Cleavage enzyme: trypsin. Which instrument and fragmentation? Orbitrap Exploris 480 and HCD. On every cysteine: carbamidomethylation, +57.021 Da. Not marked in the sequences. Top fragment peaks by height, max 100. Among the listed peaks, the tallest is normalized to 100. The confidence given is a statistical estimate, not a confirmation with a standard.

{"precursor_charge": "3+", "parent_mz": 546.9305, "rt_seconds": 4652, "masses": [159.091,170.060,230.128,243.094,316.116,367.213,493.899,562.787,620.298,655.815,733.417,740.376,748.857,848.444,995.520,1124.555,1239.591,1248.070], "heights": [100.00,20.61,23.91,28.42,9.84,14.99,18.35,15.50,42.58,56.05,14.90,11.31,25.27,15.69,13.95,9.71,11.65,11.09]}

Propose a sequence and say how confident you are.
AAWADEFDERLTSK (prob. 0.99)

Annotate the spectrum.
159.091: Imm-W, 316.116: internal-ADE, 367.213: y6²⁺, 562.787: y9²⁺, 620.298: y10²⁺, 655.815: y11²⁺, 733.417: y6, 748.857: y12²⁺, 848.444: y7, 995.520: y8, 1124.555: y9, 1239.591: y10

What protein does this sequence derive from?
Serpin domain-containing protein (RvY_14812-1, A0A1D1VZT2, Ramazzottius varieornatus), residues 226 to 239.